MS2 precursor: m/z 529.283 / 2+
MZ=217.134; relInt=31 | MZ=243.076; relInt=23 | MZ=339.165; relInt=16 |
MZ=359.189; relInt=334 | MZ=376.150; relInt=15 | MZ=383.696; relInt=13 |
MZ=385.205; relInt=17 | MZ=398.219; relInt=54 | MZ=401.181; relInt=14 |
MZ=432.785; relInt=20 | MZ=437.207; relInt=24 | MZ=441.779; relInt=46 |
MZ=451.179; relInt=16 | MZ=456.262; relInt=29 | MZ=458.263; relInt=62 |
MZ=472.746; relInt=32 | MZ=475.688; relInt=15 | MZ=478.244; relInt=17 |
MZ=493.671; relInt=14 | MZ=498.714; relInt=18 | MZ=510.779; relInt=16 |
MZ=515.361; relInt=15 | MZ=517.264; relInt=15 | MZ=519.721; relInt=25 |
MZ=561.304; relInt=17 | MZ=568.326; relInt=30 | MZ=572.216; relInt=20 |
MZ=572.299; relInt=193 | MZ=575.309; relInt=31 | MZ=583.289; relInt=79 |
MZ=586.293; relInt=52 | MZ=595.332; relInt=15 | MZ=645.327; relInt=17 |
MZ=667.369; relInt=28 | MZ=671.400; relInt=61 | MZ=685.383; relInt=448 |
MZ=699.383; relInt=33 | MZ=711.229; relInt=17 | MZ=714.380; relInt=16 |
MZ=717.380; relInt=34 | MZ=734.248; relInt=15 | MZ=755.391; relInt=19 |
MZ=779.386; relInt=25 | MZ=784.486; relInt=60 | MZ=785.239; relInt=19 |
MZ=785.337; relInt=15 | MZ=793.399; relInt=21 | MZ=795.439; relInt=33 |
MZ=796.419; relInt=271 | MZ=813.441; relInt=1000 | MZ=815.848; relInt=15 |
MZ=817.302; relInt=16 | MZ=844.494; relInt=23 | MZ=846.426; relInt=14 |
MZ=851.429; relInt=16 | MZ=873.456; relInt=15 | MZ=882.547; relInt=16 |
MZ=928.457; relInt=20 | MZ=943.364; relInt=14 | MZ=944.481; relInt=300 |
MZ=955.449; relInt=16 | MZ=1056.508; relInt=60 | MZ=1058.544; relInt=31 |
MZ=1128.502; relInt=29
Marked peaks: 359.19 = y_3 | 458.26 = y_4 | 572.30 = y_5 | 685.38 = y_6 | 813.44 = y_7 | 944.48 = y_8 | 472.75 = y_8(2+) | 699.38 = b_6 | 667.37 = y_6-18 | 795.44 = y_7-18 | 796.42 = y_7-17 | 398.22 = y_7-18(2+) | 583.29 = b_5-17 | 217.13 = a_2
Ranking:
1. LMQINVPDK	99%
Mods: none; Elemental formula: C46H80N12O14S; Calculated mass: 1056.5638 Da; Cleavages seen: 6 of 8; From protein: Superoxide dismutase copper/zinc binding domain-containing protein (PDIGIT_LOCUS5991, A0A9W4XIK0); Residues: 153-161; Protein's organism: Periconia digitata; Measured neutral mass: 1056.551 Da

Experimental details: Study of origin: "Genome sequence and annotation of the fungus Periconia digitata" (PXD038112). Organism(s): Periconia digitata. Experimental condition: strain: Y3 (CNCM I-4278); material: mycelium. The digest was prepared with trypsin. Instrument used: timsTOF Pro.